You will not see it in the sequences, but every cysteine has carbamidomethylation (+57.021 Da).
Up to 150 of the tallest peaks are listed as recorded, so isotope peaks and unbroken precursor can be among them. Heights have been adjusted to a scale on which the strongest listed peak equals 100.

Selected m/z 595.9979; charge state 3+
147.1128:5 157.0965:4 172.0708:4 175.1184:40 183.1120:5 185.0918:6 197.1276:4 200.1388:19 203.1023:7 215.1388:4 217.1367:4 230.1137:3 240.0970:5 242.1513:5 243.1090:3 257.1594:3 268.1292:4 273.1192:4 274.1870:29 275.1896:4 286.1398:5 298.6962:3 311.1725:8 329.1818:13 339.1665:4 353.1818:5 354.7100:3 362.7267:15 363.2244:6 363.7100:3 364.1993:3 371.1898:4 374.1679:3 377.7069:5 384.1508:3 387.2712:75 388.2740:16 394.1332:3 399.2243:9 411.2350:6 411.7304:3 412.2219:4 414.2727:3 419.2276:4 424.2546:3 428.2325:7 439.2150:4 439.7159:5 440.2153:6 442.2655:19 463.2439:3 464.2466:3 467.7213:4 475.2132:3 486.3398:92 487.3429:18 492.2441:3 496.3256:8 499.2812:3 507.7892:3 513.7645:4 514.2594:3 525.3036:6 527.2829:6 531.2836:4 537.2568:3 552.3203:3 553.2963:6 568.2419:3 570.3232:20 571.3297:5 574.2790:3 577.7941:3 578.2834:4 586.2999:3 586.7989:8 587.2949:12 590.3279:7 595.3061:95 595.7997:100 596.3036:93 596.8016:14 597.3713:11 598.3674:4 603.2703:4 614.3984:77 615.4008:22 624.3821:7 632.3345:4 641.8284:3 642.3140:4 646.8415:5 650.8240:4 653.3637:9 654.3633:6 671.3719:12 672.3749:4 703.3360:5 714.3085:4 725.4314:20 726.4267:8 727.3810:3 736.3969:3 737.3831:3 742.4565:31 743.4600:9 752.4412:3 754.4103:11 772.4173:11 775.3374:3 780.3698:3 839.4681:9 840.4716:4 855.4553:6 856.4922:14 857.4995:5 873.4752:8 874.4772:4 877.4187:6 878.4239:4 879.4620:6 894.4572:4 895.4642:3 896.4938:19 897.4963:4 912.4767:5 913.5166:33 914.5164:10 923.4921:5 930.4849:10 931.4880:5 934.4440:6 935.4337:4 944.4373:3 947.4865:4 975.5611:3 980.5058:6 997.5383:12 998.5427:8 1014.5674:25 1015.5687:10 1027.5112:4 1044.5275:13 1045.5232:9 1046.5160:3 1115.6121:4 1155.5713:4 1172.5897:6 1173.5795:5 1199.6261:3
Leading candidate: AKEIQTTTGNQQVLVR
Conf.: near certain
Chemical formula: C75H132N24O26 | Mass error: -1.4 ppm | Share of listed intensity explained: 59% | Backbone bonds with an ion: 14 of 15 | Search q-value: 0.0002 | Organism: Homo sapiens | Cleavage: one end was not made by the enzyme | Residues whose order the peaks leave open: A1-K2
Annotation:
* 172.07 = GN internal
* 175.12 = y1
* 183.11 = b2-NH3
* 185.09 = TT-H2O internal
* 200.14 = b2
* 203.10 = TT internal
* 230.11 = QT internal
* 242.15 = IQ internal
* 243.11 = NQ internal
* 257.16 = y2-NH3
* 273.12 = TGN internal
* 274.19 = y2
* 275.19 = y2 isotope
* 311.17 = b3-H2O
* 329.18 = b3
* 353.18 = EIQ-H2O internal
* 371.19 = EIQ internal
* 374.17 = TTGN internal
* 377.71 = b7-H2O++
* 387.27 = y3
* 388.27 = y3 isotope
* 414.27 = a4
* 424.25 = b4-H2O
* 428.23 = b8-H2O++
* 442.27 = b4
* 486.34 = y4
* 487.34 = y4 isotope
* 507.79 = y9++
* 513.76 = b10-H2O++
* 514.26 = b10-NH3++
* 553.30 = b5-NH3
* 570.32 = b5
* 571.33 = b5 isotope
* 577.79 = b11-H2O++
* 578.28 = b11-NH3++
* 586.80 = b11++
* 590.33 = precursor-NH3+++
* 614.40 = y5
* 615.40 = y5 isotope
* 641.83 = b12-H2O++
* 642.31 = b12-NH3++
* 650.82 = b12++
* 653.36 = b6-H2O
* 654.36 = b6-H2O isotope
* 671.37 = b6
* 672.37 = b6 isotope
* 725.43 = y6-NH3
* 742.46 = y6
* 743.46 = y6 isotope
* 754.41 = b7-H2O
* 772.42 = b7
* 839.47 = y7-NH3
* 840.47 = y7-NH3 isotope
* 855.46 = b8-H2O
* 856.49 = y7
* 857.50 = y7 isotope
* 896.49 = y8-NH3
* 897.50 = y8-NH3 isotope
* 912.48 = b9-H2O
* 913.52 = y8
* 914.52 = y8 isotope
* 930.48 = b9
* 931.49 = b9 isotope
* 997.54 = y9-NH3
* 998.54 = y9-NH3 isotope
* 1014.57 = y9
* 1015.57 = y9 isotope
* 1027.51 = b10-NH3
* 1044.53 = b10
* 1045.52 = b10 isotope
* 1115.61 = y10
* 1155.57 = b11-NH3
* 1172.59 = b11
* 1199.63 = y11-NH3

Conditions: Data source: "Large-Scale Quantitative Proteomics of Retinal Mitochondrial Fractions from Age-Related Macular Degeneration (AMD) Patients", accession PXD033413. Material from Homo sapiens was analysed. Experimental condition: material: retinal pigment epithelium, organelle-enriched fraction; clinical group: early AMD (Minnesota Grading System stage 2). Proteins were cut into peptides with trypsin. What were the spectra measured on? Orbitrap Fusion Lumos.